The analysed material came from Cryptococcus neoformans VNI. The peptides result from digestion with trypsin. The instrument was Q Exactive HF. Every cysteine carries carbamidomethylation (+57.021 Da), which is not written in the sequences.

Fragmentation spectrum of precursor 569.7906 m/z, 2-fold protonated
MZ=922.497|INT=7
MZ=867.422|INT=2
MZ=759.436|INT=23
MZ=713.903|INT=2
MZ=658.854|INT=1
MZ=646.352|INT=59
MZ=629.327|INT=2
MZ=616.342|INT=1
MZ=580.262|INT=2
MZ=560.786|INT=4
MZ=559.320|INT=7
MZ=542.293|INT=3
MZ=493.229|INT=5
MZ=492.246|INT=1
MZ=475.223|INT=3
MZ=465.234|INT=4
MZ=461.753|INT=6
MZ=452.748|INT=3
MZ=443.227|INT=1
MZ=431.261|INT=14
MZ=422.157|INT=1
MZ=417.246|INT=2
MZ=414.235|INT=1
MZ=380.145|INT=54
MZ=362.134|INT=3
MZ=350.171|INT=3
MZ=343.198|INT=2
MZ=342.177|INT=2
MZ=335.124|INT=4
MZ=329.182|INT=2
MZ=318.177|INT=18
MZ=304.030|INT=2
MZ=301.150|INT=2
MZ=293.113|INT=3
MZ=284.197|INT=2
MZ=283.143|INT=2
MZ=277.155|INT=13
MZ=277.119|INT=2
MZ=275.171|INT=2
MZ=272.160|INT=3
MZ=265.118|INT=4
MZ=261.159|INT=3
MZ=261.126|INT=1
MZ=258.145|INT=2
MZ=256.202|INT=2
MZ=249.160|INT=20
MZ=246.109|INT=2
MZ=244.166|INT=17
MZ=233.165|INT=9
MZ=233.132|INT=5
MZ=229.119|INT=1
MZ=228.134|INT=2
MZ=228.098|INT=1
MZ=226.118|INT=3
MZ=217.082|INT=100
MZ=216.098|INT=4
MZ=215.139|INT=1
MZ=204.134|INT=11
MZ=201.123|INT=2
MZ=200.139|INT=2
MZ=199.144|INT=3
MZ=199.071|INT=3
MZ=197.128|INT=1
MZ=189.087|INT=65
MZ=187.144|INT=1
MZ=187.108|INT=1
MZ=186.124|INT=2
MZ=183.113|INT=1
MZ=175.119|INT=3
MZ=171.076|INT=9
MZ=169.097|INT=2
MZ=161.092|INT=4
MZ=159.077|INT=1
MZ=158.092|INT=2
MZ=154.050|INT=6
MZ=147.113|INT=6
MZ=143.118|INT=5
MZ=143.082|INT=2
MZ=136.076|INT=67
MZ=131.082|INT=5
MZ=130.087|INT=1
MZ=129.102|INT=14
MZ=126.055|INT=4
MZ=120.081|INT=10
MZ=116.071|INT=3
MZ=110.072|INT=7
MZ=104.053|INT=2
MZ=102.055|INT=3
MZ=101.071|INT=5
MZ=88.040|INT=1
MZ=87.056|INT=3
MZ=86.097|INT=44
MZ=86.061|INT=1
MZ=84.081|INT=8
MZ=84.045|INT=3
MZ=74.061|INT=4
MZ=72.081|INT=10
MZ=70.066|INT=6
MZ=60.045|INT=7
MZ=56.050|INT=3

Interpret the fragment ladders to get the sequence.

The 2+ precursor ion, m/z 569.7906, has neutral mass 1137.567 Da.

y ions: C-terminus first, starting mass water plus a proton (19.018):
y1 147.113: +128.095 = K
y2 204.134: +57.021 = G
y3 318.177: +114.043 = N
y4 431.261: +113.084 = L/I
y5 559.320: +128.059 = Q
y6 646.352: +87.032 = S
y7 759.436: +113.084 = L/I
y8 922.497: +163.061 = Y
From the end of the y ladder to the whole peptide (MH+): 216.08 = tentatively D + T, or E + S, order unknown

The b ladder begins at 1.007 (a proton) and is read from the N-terminus:
b2 217.082: +216.075 = tentatively D + T, or E + S, order unknown
b3 380.145: +163.063 = Y
b4 493.229: +113.084 = L/I
b5 580.262: +87.033 = S

Combined: (216.075 Da)YLSQLNGK. These steps give only the mass of each gap. Read L as L or I.

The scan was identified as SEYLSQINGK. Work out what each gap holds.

216.075 Da is SE, whose residues add up to 216.075.
Calculated mass 1137.567 Da; observed 1137.567 Da.

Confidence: 0.99
Fragment matches: 60.05 a1; 84.05 E-H2O immonium; 84.08 K-NH3 immonium; 86.10 L/I immonium; 87.06 N immonium; 101.07 Q immonium; 102.06 E immonium; 129.10 y1-H2O; 130.09 y1-NH3; 136.08 Y immonium; 147.11 y1; 183.11 int(LS-H2O); 186.12 y2-H2O; 187.11 y2-NH3; 189.09 a2; 199.07 b2-H2O; 200.14 int(IN-CO); 201.12 int(LS); 204.13 y2; 216.10 int(SQ); 217.08 b2; 228.13 int(IN); 249.16 int(YL-CO); 265.12 int(EY-CO); 277.16 int(YL); 293.11 int(EY); 301.15 y3-NH3; 318.18 y3; 329.18 int(LSQ); 362.13 b3-H2O; 380.15 b3; 414.24 y4-NH3; 431.26 y4; 443.23 int(SQIN); 452.75 y8-H2O++; 461.75 y8++; 465.23 a4; 475.22 b4-H2O; 492.25 int(YLSQ); 493.23 b4; 542.29 y5-NH3; 559.32 y5; 560.79 parent-H2O++; 580.26 b5; 629.33 y6-NH3; 646.35 y6; 759.44 y7; 922.50 y8